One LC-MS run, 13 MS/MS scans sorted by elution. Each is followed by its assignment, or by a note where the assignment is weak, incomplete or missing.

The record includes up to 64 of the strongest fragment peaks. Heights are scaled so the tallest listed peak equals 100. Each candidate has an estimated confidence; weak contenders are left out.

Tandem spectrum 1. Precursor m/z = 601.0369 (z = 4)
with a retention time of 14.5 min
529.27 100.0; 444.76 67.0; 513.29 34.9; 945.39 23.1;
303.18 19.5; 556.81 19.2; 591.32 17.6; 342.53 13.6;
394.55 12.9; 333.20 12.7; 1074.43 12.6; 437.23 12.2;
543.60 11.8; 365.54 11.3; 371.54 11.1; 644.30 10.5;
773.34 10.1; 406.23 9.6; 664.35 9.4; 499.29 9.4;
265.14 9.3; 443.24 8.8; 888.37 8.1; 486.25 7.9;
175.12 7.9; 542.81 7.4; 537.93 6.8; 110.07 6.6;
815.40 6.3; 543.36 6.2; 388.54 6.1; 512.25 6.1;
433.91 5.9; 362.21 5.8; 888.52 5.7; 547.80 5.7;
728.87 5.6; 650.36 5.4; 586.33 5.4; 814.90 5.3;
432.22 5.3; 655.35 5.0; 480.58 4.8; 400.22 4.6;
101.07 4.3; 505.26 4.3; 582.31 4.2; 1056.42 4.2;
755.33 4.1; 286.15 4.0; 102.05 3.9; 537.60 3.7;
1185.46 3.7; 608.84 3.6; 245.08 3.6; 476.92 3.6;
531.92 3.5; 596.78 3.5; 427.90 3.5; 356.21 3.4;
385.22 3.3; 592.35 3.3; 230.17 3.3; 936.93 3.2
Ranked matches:
- [+229.1629]-K[+229.1629]EGDHSSQEGDEDPEQR [99%]
Calculated monoisotopic mass: 2400.1195 Da | Bond coverage: 12 of 16 | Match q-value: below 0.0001 | From protein: Histidine-rich calcium-binding protein (Hrc, Q9WVE4) | Residues: 522-538 | Observed mass: 2400.118 Da
Peak annotations: y4 at 529.27, b4²⁺ at 444.76, b5²⁺ at 513.29, y8 at 945.39, y2 at 303.18, b6²⁺ at 556.81, b7-H2O²⁺ at 591.32, b5³⁺ at 342.53, y9 at 1074.43, b11³⁺ at 543.60, b6³⁺ at 371.54, y5 at 644.30, y6 at 773.34, b8²⁺ at 664.35, y4²⁺ at 265.14, b8³⁺ at 443.24, y7 at 888.37, b9³⁺ at 486.25, y1 at 175.12, imm. H at 110.07, b11²⁺ M+1 at 815.40, y4-NH3 at 512.25, b4 at 888.52, b6-H2O²⁺ at 547.80, b9²⁺ at 728.87, b11²⁺ at 814.90, y3 at 432.22, b8-H2O²⁺ at 655.35, imm. Q at 101.07, b10³⁺ at 505.26, y9-H2O at 1056.42, y6-H2O at 755.33, y2-NH3 at 286.15, imm. E at 102.05, y10-NH3 at 1185.46, int DE at 245.08, p-NH3⁴⁺ at 596.78, cleaved tag at 230.17, b13²⁺ at 936.93

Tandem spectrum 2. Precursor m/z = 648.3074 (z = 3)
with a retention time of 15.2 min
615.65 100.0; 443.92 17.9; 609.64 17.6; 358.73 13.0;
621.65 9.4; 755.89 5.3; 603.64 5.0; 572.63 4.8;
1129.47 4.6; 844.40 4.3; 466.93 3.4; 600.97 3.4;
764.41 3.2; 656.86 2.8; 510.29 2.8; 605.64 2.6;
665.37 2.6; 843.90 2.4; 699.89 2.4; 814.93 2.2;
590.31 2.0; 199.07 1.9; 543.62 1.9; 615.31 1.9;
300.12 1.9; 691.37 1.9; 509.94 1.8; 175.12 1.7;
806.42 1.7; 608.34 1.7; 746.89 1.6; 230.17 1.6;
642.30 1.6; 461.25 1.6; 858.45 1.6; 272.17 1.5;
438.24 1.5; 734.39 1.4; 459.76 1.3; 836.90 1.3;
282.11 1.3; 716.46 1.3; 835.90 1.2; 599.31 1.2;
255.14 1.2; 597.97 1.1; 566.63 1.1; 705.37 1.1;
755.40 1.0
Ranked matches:
- [+42.0106]-SSTES[+79.9663]PGRTSDK[+229.1629]SPR [98%]
Calculated monoisotopic mass: 1941.8996 Da | Bond coverage: 6 of 14 | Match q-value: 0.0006 | From protein: Synaptophysin-like protein 2 (Sypl2, O89104) | Residues: 2-16 | Observed mass: 1941.900 Da
Peak annotations: p-H3PO4³⁺ at 615.65, y4²⁺ at 358.73, b11-H3PO4 at 1129.47, y12-H3PO4²⁺ at 764.41, y10-NH3²⁺ at 656.86, y7²⁺ at 510.29, y10²⁺ at 665.37, y11-H3PO4²⁺ at 699.89, y13-H3PO4²⁺ at 814.93, b2-H2O at 199.07, b3-H2O at 300.12, y1 at 175.12, y9-NH3²⁺ at 608.34, cleaved tag at 230.17, p-H2O³⁺ at 642.30, y14-H3PO4²⁺ at 858.45, y2 at 272.17, y6²⁺ at 459.76, y4 at 716.46, b14-H3PO4²⁺ at 835.90, y2-NH3 at 255.14

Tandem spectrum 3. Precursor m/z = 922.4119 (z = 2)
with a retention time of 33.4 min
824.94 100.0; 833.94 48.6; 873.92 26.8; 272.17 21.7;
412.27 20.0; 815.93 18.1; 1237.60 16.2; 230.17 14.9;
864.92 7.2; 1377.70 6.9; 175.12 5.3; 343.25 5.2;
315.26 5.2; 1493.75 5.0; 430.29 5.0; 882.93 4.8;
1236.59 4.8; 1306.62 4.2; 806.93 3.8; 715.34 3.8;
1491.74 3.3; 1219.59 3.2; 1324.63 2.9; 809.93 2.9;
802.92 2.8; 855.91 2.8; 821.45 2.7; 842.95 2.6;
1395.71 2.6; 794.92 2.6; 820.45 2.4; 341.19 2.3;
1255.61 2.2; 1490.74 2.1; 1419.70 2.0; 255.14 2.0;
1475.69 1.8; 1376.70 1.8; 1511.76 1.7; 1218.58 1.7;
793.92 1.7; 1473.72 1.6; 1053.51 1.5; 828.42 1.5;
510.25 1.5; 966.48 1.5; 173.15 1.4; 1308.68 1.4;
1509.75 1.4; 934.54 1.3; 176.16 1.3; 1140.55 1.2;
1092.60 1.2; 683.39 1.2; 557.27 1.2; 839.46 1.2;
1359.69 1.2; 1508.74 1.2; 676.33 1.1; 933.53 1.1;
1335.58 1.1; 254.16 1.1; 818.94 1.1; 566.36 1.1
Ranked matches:
- [+229.1629]-LS[+79.9663]PSSHIGTSES[+79.9663]PR [95%]
Calculated monoisotopic mass: 1842.8117 Da | Bond coverage: 4 of 13 | From protein: Proline rich 33 (Prr33, A0A571BD03) | Residues: 167-180 | Observed mass: 1842.809 Da
Peak annotations: y2 at 272.17, b2-H3PO4 at 412.27, cleaved tag at 230.17, y1 at 175.12, b1 at 343.25, a1 at 315.26, y12-H3PO4 at 1236.59, y7-H3PO4 at 715.34, b6-H3PO4 at 820.45, y3-H3PO4 at 341.19, y2-NH3 at 255.14, y8-H3PO4 at 828.42, b2 at 510.25, b7-H3PO4 M+1 at 934.54, b5-H3PO4 at 683.39, y5-H3PO4 at 557.27, b4-H2O at 676.33, b7-H3PO4 at 933.53, y2-H2O at 254.16

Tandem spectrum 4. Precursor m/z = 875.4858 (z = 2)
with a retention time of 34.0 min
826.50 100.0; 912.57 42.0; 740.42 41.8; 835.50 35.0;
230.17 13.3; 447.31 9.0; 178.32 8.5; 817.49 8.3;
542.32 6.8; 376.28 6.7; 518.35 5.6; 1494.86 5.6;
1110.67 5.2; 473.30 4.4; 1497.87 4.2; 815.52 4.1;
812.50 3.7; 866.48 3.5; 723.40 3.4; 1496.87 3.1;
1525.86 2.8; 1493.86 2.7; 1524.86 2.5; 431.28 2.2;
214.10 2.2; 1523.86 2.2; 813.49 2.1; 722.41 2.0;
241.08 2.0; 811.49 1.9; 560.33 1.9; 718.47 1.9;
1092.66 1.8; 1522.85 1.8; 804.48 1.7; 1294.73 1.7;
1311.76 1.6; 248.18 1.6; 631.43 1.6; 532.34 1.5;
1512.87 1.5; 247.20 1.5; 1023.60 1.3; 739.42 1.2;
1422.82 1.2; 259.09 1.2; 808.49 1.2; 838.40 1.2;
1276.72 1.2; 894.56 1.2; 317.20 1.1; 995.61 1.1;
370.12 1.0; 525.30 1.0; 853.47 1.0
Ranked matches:
- [+229.1629]-SRSPT[+79.9663]PPSIAAK[+229.1629] [65%]
- [+229.1629]-SRS[+79.9663]PTPPSIAAK[+229.1629] [30%]
The fragments leave the site open.
From protein: Titin (Ttn, A2ASS6) | Residues: 262-273 | Observed mass: 1748.957 Da
Peak annotations (best match): p-H3PO4²⁺ at 826.50, y7 at 912.57, b5-H3PO4 at 740.42, cleaved tag at 230.17, y2 at 447.31, b3-H2O at 542.32, y1 at 376.28, y3 at 518.35, b2 at 473.30, y6 at 815.52, p-H2O²⁺ at 866.48, b3 at 560.33, y5 at 718.47, y9-H3PO4 at 1092.66, y4 at 631.43, a3 at 532.34, b5 at 838.40, b11-H3PO4 at 1276.72, y7-H2O at 894.56, b1 at 317.20, y8-H3PO4 at 995.61

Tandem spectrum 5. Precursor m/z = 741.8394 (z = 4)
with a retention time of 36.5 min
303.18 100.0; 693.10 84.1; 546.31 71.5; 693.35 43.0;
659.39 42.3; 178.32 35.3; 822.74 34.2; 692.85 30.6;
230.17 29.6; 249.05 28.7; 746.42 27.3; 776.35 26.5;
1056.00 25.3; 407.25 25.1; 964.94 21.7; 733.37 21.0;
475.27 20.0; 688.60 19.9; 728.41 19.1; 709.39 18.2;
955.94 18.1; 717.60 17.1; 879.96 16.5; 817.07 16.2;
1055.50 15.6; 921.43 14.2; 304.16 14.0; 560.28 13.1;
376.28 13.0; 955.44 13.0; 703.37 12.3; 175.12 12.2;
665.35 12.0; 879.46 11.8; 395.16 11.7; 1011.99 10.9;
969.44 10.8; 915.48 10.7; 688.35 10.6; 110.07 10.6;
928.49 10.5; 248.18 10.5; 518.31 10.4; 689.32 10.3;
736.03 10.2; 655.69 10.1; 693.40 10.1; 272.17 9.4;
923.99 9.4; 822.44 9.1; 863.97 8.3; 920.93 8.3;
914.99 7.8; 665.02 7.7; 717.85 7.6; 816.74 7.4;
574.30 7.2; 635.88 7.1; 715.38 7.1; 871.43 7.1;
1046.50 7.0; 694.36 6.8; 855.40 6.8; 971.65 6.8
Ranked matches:
- [+229.1629]-SASALSIS[+79.9663]GGEEK[+229.1629]S[+79.9663]EHSEAADQR [85%]
Calculated monoisotopic mass: 2963.3317 Da | Bond coverage: 9 of 22 | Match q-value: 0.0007 | Observed mass: 2963.328 Da
Peak annotations: y2 at 303.18, b4 at 546.31, b5 at 659.39, cleaved tag at 230.17, b6 at 746.42, y7 at 776.35, b3 at 475.27, b6-H2O at 728.41, y15-H3PO4²⁺ M+1 at 921.43, y5 at 560.28, y1 at 175.12, imm. H at 110.07, a4 at 518.31, y6 at 689.32, y15-H3PO4²⁺ at 920.93

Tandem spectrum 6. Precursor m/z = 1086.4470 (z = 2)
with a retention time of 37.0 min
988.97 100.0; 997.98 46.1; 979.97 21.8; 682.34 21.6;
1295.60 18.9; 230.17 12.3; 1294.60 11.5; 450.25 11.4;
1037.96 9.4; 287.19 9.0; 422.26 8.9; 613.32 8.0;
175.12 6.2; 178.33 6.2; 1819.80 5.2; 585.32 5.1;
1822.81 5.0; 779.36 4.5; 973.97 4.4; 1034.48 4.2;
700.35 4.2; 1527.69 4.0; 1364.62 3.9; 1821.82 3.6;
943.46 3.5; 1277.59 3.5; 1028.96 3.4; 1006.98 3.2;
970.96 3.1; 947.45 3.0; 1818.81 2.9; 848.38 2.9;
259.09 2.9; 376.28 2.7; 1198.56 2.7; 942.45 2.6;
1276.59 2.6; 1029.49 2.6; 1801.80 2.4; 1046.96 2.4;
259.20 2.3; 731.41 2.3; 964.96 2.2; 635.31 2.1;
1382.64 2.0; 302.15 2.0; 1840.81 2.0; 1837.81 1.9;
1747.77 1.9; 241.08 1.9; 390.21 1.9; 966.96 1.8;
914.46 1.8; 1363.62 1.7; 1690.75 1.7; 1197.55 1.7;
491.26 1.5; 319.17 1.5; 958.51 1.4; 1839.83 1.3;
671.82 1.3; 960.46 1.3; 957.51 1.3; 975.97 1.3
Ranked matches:
- [+229.1629]-GYYS[+79.9663]PYSVS[+79.9663]GSGSTAGSR [95%]
Calculated monoisotopic mass: 2170.8813 Da | Bond coverage: 9 of 17 | From protein: Plectin (Plec, Q9QXS1) | Residues: 4617-4634 | Observed mass: 2170.879 Da
Peak annotations: b4-H3PO4 at 682.34, cleaved tag at 230.17, y14-H3PO4 at 1294.60, b2 at 450.25, b1 at 287.19, a2 at 422.26, b3 at 613.32, y1 at 175.12, a3 at 585.32, y9 at 779.36, y12-H3PO4 at 1034.48, y11-H3PO4 at 947.45, y10-H3PO4 at 848.38, b6-H3PO4 at 942.45, b7-H3PO4 at 1029.49, a1 at 259.20, y7 at 635.31, y3-NH3 at 302.15, y4 at 390.21, y13-H3PO4 at 1197.55, y5 at 491.26, y3 at 319.17

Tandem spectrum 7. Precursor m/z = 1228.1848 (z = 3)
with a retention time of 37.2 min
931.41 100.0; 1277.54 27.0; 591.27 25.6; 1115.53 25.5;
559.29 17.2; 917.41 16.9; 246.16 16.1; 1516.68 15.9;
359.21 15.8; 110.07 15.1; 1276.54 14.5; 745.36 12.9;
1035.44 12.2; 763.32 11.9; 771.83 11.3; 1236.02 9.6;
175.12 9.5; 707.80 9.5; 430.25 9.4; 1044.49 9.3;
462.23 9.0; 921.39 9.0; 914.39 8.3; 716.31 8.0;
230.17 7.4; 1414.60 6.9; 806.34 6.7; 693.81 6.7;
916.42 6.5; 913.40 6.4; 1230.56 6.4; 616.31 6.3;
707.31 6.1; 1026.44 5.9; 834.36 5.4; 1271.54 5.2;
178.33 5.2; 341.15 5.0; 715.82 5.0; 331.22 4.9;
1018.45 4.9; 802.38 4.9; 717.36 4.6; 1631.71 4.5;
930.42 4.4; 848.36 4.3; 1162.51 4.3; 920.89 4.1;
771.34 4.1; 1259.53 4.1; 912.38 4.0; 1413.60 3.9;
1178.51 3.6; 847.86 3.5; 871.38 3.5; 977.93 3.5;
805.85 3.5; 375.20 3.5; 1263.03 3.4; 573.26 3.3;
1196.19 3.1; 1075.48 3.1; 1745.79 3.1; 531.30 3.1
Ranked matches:
- [+229.1629]-EAEGEGNTGSDHQS[+79.9663]TELDGTQDAIPAGDESEAR [90%]
- [+229.1629]-EAEGEGNTGSDHQST[+79.9663]ELDGTQDAIPAGDESEAR [5%]
The fragments leave the site open.
Calculated monoisotopic mass: 3681.5390 Da | Bond coverage: 23 of 32 | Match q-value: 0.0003 | From protein: Isoform 2 of Sarcalumenin (Srl, Q7TQ48-1) | Residues: 215-247 | Observed mass: 3681.533 Da
Peak annotations (best match): y9 at 931.41, y5 at 591.27, y11 at 1115.53, b3 at 559.29, y2 at 246.16, y15 at 1516.68, b1 at 359.21, imm. H at 110.07, b11 at 1276.54, b5 at 745.36, y7 at 763.32, y1 at 175.12, b12²⁺ M+1 at 707.80, b2 at 430.25, y10 at 1044.49, y4 at 462.23, b16-H3PO4²⁺ M+1 at 921.39, y9-NH3 at 914.39, cleaved tag at 230.17, b14-H3PO4²⁺ M+1 at 806.34, b7 at 916.42, y9-H2O at 913.40, y12 at 1230.56, b4 at 616.31, b12²⁺ at 707.31, y8 at 834.36, int PAGD at 341.15, a1 at 331.22, b6 at 802.38, a5 at 717.36, y16 at 1631.71, b16-H3PO4²⁺ at 920.89, b13²⁺ at 771.34, b11-NH3 at 1259.53, b12 at 1413.60, b14-H3PO4²⁺ at 805.85, y3 at 375.20, y5-H2O at 573.26, a3 at 531.30

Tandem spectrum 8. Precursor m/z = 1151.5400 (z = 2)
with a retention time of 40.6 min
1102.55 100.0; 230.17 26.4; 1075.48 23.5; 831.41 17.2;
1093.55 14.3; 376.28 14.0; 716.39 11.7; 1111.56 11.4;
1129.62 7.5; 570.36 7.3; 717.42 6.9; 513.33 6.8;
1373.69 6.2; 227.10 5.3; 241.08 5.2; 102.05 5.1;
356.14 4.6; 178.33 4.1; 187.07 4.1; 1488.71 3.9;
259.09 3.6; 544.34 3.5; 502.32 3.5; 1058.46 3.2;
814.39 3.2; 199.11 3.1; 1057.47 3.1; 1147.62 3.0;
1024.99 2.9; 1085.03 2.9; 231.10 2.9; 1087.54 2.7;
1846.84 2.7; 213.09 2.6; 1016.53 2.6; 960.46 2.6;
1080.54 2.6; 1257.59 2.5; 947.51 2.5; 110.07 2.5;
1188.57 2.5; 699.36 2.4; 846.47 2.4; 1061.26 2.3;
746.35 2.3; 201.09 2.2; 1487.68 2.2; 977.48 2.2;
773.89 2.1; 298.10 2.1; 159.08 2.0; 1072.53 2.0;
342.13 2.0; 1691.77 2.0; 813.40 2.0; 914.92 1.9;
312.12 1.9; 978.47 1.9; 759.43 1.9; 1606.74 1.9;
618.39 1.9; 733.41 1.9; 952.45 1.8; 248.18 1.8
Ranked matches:
- [+229.1629]-ASRGDDEDIS[+79.9663]TEFGHK[+229.1629] [98%]
Calculated monoisotopic mass: 2301.0680 Da | Bond coverage: 12 of 15 | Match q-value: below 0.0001 | From protein: Histidine-rich calcium-binding protein (Hrc, Q9WVE4) | Residues: 465-480 | Observed mass: 2301.065 Da
Peak annotations: p-H3PO4²⁺ at 1102.55, cleaved tag at 230.17, b8 at 1075.48, b6 at 831.41, y1 at 376.28, b5 at 716.39, y8-H3PO4 at 1129.62, y3 at 570.36, y4 at 717.42, y2 at 513.33, y10-H3PO4 at 1373.69, imm. E at 102.05, y11-H3PO4 at 1488.71, b3 at 544.34, b8-NH3 at 1058.46, b6-NH3 at 814.39, b8-H2O at 1057.47, int TE at 231.10, int TE-H2O at 213.09, y7-H3PO4 at 1016.53, b7 at 960.46, b10-H3PO4 at 1257.59, y6 at 947.51, imm. H at 110.07, b9 at 1188.57, b5-NH3 at 699.36, y5 at 846.47, b12-H3PO4 at 1487.68, b14-H3PO4 at 1691.77, b6-H2O at 813.40, b15-H3PO4²⁺ at 914.92, y15-H3PO4²⁺ at 952.45

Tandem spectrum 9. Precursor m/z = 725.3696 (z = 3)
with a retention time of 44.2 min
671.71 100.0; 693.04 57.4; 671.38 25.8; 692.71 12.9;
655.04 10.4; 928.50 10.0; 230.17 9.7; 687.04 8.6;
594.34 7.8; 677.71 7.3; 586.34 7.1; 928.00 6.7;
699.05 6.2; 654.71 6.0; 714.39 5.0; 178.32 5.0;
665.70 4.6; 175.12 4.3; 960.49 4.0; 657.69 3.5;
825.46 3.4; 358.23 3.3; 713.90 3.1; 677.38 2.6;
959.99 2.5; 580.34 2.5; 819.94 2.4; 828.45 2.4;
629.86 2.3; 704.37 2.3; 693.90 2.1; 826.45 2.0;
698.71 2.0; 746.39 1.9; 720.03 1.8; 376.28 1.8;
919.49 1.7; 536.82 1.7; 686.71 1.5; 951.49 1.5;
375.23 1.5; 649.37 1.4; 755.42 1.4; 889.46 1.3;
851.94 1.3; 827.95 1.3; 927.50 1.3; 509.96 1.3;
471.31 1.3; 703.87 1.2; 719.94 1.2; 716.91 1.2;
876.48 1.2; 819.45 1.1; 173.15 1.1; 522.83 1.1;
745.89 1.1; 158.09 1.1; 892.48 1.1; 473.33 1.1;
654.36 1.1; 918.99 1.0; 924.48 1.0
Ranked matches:
- [+229.1629]-QLDEK[+229.1629]DAM[+15.9949]VS[+79.9663]QLSR [90%]
- [+229.1629]-QLDEK[+229.1629]DAM[+15.9949]VSQLS[+79.9663]R [10%]
The fragments leave the site open.
Calculated monoisotopic mass: 2173.0856 Da | Bond coverage: 8 of 13 | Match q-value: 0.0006 | From protein: Myosin-4 (Myh4, Q5SX39) | Residues: 1294-1307 | Observed mass: 2173.087 Da
Peak annotations (best match): y6-H3PO4 at 671.38, p-H3PO4³⁺ at 692.71, cleaved tag at 230.17, b6²⁺ at 594.34, b3 at 586.34, y1 at 175.12, b1 at 358.23, b7²⁺ at 629.86, y11-H3PO4²⁺ M+1 at 746.39, b5²⁺ at 536.82, y3 at 375.23, y8-H3PO4 at 889.46, b2 at 471.31, y11-H3PO4²⁺ at 745.89, y1-NH3 at 158.09

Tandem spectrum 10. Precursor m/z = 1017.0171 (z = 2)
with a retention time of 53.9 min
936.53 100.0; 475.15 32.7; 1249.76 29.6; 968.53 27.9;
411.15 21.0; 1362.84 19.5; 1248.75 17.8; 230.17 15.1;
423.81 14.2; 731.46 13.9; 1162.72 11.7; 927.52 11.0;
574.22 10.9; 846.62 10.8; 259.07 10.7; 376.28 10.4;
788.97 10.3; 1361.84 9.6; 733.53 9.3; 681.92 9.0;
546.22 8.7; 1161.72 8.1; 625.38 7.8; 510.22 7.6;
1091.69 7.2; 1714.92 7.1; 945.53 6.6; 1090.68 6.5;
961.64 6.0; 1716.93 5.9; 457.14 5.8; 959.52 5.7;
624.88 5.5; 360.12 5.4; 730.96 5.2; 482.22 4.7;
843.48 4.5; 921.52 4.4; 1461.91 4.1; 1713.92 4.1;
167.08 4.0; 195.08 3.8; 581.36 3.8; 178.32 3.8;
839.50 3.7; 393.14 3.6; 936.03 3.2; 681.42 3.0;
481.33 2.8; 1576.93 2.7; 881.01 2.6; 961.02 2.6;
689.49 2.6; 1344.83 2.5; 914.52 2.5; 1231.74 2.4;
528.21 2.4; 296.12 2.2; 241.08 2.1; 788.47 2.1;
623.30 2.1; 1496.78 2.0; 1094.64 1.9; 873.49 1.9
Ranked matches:
- [+42.0106]-SM[+15.9949]T[+79.9663]DVLSAEDIK[+229.1629]K[+229.1629] [65%]
- [+42.0106]-S[+79.9663]M[+15.9949]TDVLSAEDIK[+229.1629]K[+229.1629] [35%]
The fragments leave the site open.
From protein: Parvalbumin alpha (Pvalb, P32848) | Residues: 2-14 | Observed mass: 2032.020 Da
Peak annotations (best match): b4-H3PO4 at 475.15, y7 at 1248.75, cleaved tag at 230.17, y6 M+1 at 1162.72, b5-H3PO4 at 574.22, y3 at 846.62, b2-H2O at 259.07, y1 at 376.28, y8 at 1361.84, y2 at 733.53, y6 at 1161.72, y7²⁺ M+1 at 625.38, y5 M+1 at 1091.69, y5 at 1090.68, y4 at 961.64, y7²⁺ at 624.88, b3-H3PO4 at 360.12, y9²⁺ at 730.96, y6²⁺ at 581.36, y8²⁺ at 681.42, y10²⁺ at 788.47

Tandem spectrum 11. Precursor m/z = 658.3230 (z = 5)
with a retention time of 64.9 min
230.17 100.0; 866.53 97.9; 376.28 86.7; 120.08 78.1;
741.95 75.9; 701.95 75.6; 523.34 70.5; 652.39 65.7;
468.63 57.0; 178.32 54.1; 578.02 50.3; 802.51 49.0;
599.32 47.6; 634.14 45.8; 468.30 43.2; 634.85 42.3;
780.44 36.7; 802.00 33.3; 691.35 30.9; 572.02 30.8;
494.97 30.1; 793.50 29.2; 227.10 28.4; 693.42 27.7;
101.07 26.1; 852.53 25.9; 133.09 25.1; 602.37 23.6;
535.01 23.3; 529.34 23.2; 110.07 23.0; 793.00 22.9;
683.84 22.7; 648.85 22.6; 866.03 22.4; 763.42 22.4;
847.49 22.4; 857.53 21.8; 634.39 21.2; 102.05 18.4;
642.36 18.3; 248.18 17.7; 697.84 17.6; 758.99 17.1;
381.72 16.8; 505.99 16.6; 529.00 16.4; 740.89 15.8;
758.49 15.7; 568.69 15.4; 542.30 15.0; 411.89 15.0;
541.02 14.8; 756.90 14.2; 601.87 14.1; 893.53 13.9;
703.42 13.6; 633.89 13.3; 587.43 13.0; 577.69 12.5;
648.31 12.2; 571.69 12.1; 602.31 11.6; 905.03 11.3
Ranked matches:
- [+229.1629]-RRAGAEGSS[+79.9663]NVFSM[+15.9949]FDQTQIQEFK[+229.1629] [45%]
- [+229.1629]-RRAGAEGS[+79.9663]SNVFSM[+15.9949]FDQTQIQEFK[+229.1629] [45%]
The fragments leave the site open.
From protein: Myosin regulatory light chain 11 (Myl11, P97457) | Residues: 8-31 | Observed mass: 3286.579 Da
Peak annotations (best match): cleaved tag at 230.17, y1 at 376.28, imm. F at 120.08, y2 at 523.34, y3 at 652.39, b10-H3PO4²⁺ at 599.32, y4 at 780.44, imm. Q at 101.07, b11-H3PO4²⁺ at 648.85, y4-NH3 at 763.42, imm. E at 102.05, b11²⁺ at 697.84, y4-H2O²⁺ at 381.72, b9-H3PO4²⁺ at 542.30, y10²⁺ at 756.90, y5 at 893.53, b10²⁺ at 648.31

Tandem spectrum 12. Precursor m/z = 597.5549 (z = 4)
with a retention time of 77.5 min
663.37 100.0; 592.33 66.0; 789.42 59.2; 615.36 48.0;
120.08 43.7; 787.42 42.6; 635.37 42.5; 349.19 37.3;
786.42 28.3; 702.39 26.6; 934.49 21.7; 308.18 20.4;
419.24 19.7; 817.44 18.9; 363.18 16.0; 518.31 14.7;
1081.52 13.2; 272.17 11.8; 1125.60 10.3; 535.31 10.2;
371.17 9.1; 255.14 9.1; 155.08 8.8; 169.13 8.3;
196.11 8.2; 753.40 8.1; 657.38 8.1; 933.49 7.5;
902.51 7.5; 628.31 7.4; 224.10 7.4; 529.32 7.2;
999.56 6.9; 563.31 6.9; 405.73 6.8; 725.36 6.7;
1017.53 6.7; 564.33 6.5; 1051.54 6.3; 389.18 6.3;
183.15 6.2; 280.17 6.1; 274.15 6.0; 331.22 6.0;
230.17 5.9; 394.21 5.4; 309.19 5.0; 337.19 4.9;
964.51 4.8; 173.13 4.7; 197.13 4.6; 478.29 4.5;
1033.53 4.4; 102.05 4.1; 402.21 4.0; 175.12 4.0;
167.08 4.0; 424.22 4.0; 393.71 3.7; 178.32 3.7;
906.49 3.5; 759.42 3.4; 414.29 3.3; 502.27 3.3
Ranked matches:
- [+229.1629]-TFGGAPGFSLGS[+79.9663]PLSSPVFPR [99%]
Calculated monoisotopic mass: 2386.1925 Da | Bond coverage: 17 of 20 | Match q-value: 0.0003 | From protein: Desmin (Des, P31001) | Residues: 17-37 | Observed mass: 2386.190 Da
Peak annotations: b5 at 663.37, b4 at 592.33, y7 at 789.42, y5 at 615.36, imm. F at 120.08, a5 at 635.37, y6 at 702.39, y5²⁺ at 308.18, y3 at 419.24, b7 at 817.44, y4 at 518.31, y2 at 272.17, y11-H3PO4 at 1125.60, b3 at 535.31, y2-NH3 at 255.14, int PG at 155.08, int PV-CO at 169.13, y8 at 902.51, y9 at 999.56, y11-H3PO4²⁺ at 563.31, a4 at 564.33, b9 at 1051.54, int PGFS at 389.18, b1 at 331.22, cleaved tag at 230.17, b8 at 964.51, int PV at 197.13, b2 at 478.29, b9-H2O at 1033.53, y3-NH3 at 402.21, y1 at 175.12, int PGFSL at 502.27

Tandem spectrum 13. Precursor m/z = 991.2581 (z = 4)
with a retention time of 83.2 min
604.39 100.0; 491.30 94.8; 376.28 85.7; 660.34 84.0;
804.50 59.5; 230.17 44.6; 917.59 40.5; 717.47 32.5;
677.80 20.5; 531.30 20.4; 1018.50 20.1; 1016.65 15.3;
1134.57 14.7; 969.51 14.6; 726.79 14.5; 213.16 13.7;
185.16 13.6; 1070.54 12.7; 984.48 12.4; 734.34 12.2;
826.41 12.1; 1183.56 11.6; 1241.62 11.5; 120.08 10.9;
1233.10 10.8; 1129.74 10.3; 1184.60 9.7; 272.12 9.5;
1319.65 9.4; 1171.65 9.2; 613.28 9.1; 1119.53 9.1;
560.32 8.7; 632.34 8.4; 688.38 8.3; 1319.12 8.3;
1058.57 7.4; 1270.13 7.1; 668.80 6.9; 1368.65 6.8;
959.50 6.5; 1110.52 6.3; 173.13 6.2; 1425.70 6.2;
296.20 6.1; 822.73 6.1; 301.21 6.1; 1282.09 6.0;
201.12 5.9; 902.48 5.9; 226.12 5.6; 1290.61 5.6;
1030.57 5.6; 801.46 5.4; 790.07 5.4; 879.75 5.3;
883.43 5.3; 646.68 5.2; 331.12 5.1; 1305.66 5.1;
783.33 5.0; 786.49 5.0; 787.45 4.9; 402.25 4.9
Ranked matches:
- [+229.1629]-ATEEPS[+79.9663]GTGS[+79.9663]DELIK[+229.1629]SDQVNGVLVLSLLDK[+229.1629] [75%]
- [+229.1629]-ATEEPSGT[+79.9663]GS[+79.9663]DELIK[+229.1629]SDQVNGVLVLSLLDK[+229.1629] [20%]
The fragments leave the site open.
From protein: Caveolae-associated protein 1 (Cavin1, O54724) | Residues: 33-62 | Observed mass: 3961.003 Da
Peak annotations (best match): y3 at 604.39, y2 at 491.30, y1 at 376.28, b4 at 660.34, y5 at 804.50, cleaved tag at 230.17, y6 at 917.59, y4 at 717.47, b3 at 531.30, b15-H3PO4²⁺ at 1018.50, y7 at 1016.65, int VL at 213.16, int VL-CO at 185.16, b8-H3PO4 at 984.48, b6-H3PO4 at 826.41, b18-H3PO4²⁺ at 1183.56, b19-H3PO4²⁺ at 1233.10, y8 at 1129.74, b17-H3PO4²⁺ at 1119.53, int K[+229.1629]SD at 560.32, a4 at 632.34, int K[+229.1629]SDQ at 688.38, int LS-CO at 173.13, b1 at 301.21, b19²⁺ at 1282.09, int LS at 201.12, b7-H3PO4 at 883.43, int SDQ at 331.12, y5-H2O at 786.49, b2 at 402.25

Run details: Sample origin: Mus musculus. Conditions of this sample: strain: C57BL/6J; material: quadriceps muscle; extract: TiO2 phosphopeptide enrichment (acetyl-lysine flow-through); sex: female; mixed groups: young, aged, aged + Corylin, pooled reference. The peptides come from proteins digested with trypsin. The instrument used was Orbitrap Fusion Lumos.